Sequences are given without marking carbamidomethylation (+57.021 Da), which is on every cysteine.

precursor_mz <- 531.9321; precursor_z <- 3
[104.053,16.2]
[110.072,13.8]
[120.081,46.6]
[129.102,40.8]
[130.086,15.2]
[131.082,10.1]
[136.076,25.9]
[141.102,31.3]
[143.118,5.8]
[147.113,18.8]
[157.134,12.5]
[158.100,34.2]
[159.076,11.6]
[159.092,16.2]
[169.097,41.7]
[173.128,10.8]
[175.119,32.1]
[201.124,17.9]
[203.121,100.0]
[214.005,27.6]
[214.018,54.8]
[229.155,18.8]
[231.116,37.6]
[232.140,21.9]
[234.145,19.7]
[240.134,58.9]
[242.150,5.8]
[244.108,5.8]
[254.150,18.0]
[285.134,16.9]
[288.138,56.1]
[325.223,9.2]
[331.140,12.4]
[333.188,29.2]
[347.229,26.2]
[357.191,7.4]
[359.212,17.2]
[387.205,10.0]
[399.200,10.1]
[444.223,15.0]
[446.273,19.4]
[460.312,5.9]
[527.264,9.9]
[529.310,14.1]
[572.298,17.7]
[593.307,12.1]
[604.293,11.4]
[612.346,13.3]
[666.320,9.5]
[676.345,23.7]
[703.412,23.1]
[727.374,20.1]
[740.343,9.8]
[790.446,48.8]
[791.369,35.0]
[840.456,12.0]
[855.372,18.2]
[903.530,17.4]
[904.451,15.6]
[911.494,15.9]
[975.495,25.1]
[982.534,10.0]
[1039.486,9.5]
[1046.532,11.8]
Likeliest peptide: MVGVPAALDM[Oxidation]M[Oxidation]LTGR, probability 99%
Mods: oxidation on M10 and oxidation on M11 | Elemental formula: C66H116N18O21S3 | Mass error: +1.3 ppm | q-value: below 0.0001 | Organism: Homo sapiens | Neutral mass: 1592.774 Da | Residues whose order the peaks leave open: M1-V2, P5-A6, A7-L8
Ion assignments:
- a2, 203.121
- int PAA, 240.134
- b3, 288.138
- b2, 231.116
- y7-CH4SO, 791.369
- y1, 175.119
- y3, 333.188
- y9-CH4SO, 975.495
- y6-CH4SO, 676.345
- y2, 232.140
- y4, 446.273
- y7, 855.372
- int GVP, 254.150
- y11-CH4SO(2+), 572.298
- a4, 359.212
- M immonium, 104.053
- y8-CH4SO, 904.451
- y5-CH4SO, 529.310
- y5, 593.307
- y10-CH4SO, 1046.532
- y11(2+), 604.293
- b4, 387.205
- y6, 740.343
- y9, 1039.486
Likely interfering peptide: GTLSGWILSK [z=2] - y1 147.113, b2 159.076, y2 234.145, y3 347.229, y4 460.312, y6 703.412, y7 790.446, y8 903.530

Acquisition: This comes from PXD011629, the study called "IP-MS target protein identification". Experimental condition: material: SDS-PAGE gel band of immunoprecipitate; treatment: immunoprecipitation with monoclonal antibody; extract: antibody pull-down, in-gel digest. enzyme=trypsin. Method used for fragmentation: HCD.